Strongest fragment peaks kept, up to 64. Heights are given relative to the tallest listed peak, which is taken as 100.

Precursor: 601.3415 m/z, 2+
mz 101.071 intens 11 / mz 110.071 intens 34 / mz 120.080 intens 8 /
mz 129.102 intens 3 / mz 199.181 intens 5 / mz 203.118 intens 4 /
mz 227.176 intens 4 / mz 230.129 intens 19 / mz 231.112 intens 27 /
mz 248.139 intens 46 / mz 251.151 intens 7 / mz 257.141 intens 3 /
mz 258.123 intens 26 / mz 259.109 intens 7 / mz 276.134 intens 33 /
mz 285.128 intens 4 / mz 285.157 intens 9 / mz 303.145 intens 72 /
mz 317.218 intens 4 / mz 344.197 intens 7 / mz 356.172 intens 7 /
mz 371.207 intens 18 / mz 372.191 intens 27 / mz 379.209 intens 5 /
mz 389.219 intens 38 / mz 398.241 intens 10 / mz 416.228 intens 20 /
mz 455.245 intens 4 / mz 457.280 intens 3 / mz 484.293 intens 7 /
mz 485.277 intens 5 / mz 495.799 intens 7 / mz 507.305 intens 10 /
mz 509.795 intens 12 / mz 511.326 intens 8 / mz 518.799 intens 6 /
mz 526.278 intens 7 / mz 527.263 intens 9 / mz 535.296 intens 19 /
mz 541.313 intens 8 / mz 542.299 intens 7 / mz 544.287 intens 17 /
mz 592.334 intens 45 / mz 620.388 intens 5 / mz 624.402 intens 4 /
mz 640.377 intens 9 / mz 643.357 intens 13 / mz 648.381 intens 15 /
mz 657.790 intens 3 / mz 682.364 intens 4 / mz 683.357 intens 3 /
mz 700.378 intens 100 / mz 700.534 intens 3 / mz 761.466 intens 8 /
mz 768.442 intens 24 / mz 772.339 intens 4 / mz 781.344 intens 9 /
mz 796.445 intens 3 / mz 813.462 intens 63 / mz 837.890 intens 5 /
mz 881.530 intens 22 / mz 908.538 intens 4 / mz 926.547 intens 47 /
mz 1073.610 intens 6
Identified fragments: 303.145 is y2, 416.228 is y3, 544.287 is y4, 643.357 is y5, 700.378 is y6, 813.462 is y7, 926.547 is y8, 1073.610 is y9, 276.134 is b2, 389.219 is b3, 518.799 is b9(2+), 526.278 is y4-H2O, 527.263 is y4-NH3, 683.357 is y6-NH3, 258.123 is b2-H2O, 259.109 is b2-NH3, 371.207 is b3-H2O, 372.191 is b3-NH3, 484.293 is b4-H2O, 485.277 is b4-NH3, 541.313 is b5-H2O, 542.299 is b5-NH3, 640.377 is b6-H2O, 768.442 is b7-H2O, 881.530 is b8-H2O, 509.795 is b9-H2O(2+), 101.071 is a1, 248.139 is a2, 592.334 is prec-H2O(2+), 199.181 is internal-LL-CO, 227.176 is internal-LL, 251.151 is internal-LH, 285.157 is internal-GVQ, 379.209 is internal-QLH, 398.241 is internal-LGVQ, 110.071 is imm H, 120.080 is imm F
Candidate: QFLLGVQLHF - firm
Mods: none | Elemental formula: C59H88N14O13 | Calculated mass: 1200.6655 Da | Precursor mass error: +2.4 ppm | Cleavages seen: 9 of 9 | Protein: TonB-dependent receptor plug (Celly_2491, F0RI27) | Position in protein: 1018-1027 | Species: Cellulophaga lytica | Precursor neutral mass: 1200.668 Da

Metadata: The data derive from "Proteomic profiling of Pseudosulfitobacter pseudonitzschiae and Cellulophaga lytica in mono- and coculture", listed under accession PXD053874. The study covers Cellulophaga lytica and Pseudosulfitobacter pseudonitzschiae. Sample conditions: material: cells from agar colonies; medium: RMAR agar (1.2% agar). Digestion enzyme: trypsin. Instrument: Orbitrap Exploris 480; fragmentation: HCD.